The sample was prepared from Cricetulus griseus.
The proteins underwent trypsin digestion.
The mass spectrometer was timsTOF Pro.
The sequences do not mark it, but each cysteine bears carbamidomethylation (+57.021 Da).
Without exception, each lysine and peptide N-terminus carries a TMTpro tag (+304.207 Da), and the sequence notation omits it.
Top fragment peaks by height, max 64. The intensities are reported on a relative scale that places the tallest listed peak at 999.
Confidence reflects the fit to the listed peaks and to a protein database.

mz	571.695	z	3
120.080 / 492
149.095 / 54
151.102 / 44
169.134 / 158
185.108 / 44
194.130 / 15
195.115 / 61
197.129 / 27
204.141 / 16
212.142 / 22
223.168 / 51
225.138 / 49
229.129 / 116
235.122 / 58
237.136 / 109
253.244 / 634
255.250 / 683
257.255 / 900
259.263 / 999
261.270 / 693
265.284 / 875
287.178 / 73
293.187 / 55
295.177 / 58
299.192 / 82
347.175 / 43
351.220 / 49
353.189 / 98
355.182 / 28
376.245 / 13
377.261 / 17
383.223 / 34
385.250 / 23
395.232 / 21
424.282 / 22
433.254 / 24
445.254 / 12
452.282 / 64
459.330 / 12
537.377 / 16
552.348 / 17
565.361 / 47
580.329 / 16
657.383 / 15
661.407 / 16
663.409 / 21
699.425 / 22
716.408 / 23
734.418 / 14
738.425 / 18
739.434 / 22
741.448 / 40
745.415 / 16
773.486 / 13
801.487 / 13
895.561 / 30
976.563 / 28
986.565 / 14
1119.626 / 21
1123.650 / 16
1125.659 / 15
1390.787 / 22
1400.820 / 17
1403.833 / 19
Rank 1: FLPRPVFTK
Match confidence: probable
Molecular formula: C71[13C]14H135N15[15N]4O17 | Share of listed intensity explained: 10% | Bond coverage: 4 of 8 | Precursor neutral mass: 1712.063 Da
Peaks accounted for:
120.080 / 492 Imm-F
149.095 / 54 ?
151.102 / 44 ?
169.134 / 158 ?
185.108 / 44 ?
194.130 / 15 ?
195.115 / 61 ?
197.129 / 27 ?
204.141 / 16 ?
212.142 / 22 ?
223.168 / 51 ?
225.138 / 49 ?
229.129 / 116 ?
235.122 / 58 ?
237.136 / 109 ?
253.244 / 634 ?
255.250 / 683 ?
257.255 / 900 ?
259.263 / 999 ?
261.270 / 693 ?
265.284 / 875 ?
287.178 / 73 ?
293.187 / 55 ?
295.177 / 58 ?
299.192 / 82 ?
347.175 / 43 ?
351.220 / 49 ?
353.189 / 98 ?
355.182 / 28 ?
376.245 / 13 ?
377.261 / 17 ?
383.223 / 34 ?
385.250 / 23 ?
395.232 / 21 ?
424.282 / 22 a1
433.254 / 24 ?
445.254 / 12 ?
452.282 / 64 b1
459.330 / 12 ?
537.377 / 16 a2
552.348 / 17 ?
565.361 / 47 b2
580.329 / 16 ?
657.383 / 15 ?
661.407 / 16 ?
663.409 / 21 ?
699.425 / 22 y3
716.408 / 23 ?
734.418 / 14 ?
738.425 / 18 ?
739.434 / 22 ?
741.448 / 40 ?
745.415 / 16 ?
773.486 / 13 ?
801.487 / 13 b4-NH3
895.561 / 30 y5
976.563 / 28 ?
986.565 / 14 ?
1119.626 / 21 ?
1123.650 / 16 ?
1125.659 / 15 ?
1390.787 / 22 ?
1400.820 / 17 ?
1403.833 / 19 ?